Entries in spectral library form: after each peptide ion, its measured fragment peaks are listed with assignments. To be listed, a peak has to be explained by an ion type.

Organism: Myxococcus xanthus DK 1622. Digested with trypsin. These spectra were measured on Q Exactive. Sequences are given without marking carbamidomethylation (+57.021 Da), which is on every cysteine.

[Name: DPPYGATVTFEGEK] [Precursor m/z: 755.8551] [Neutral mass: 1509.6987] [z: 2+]
MZ                  Relative intensity  Ion
===========================================================
185.092             100                 a2
129.102             80                  y1-H2O
1298.626            56                  y12
1038.511            48                  y10
213.087             42                  b2
310.140             25                  b3
233.128             24                  int. PY-CO
1201.574            22                  y11
698.344             22                  y13^2
710.339             19                  y6
292.129             19                  b3-H2O
910.456             17                  y8
147.113             16                  y1
649.817             16                  y12^2
333.176             14                  y3
809.406             11                  y7
981.484             10                  y9
120.081             9                   imm. F
261.123             8                   int. PY
$$$$
P(correct): 99%

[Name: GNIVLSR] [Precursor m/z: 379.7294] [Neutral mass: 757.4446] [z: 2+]
MZ                  Relative intensity  Ion
===========================================================
86.097              100                 imm. L/I
375.235             71                  y3
474.304             68                  y4
172.072             60                  b2
72.082              36                  imm. V
175.119             27                  y1
587.389             19                  y5
155.045             16                  b2-NH3
262.151             15                  y2
185.165             14                  int. IV-CO
285.157             11                  b3
257.161             11                  a3
245.125             9                   y2-NH3
213.160             8                   int. IV
144.077             4                   a2
358.207             4                   y3-NH3
158.092             4                   y1-NH3
112.087             4                   imm. R-NH3
268.129             4                   b3-NH3
357.224             3                   y3-H2O
$$$$
P(correct): 99%

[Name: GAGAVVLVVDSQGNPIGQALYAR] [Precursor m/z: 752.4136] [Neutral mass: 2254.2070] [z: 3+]
MZ                  Relative intensity  Ion
===========================================================
778.421             100                 y7
988.557             90                  y9
249.160             38                  int. LY-CO
257.124             35                  b4
1102.594            34                  y10
356.193             33                  b5
494.783             23                  y9^2
568.347             23                  b7
186.087             22                  b3
175.119             20                  y1
455.261             20                  b6
593.343             20                  y5
328.198             19                  a5
667.414             19                  b8
409.219             18                  y3
522.301             18                  y4
1159.620            18                  y11
229.130             17                  y2-NH3
213.160             14                  int. VL
721.398             12                  y6
891.508             11                  y8
312.227             11                  int. VVL
427.269             10                  a6
277.155             9                   int. LY
246.157             9                   y2
$$$$
P(correct): 99%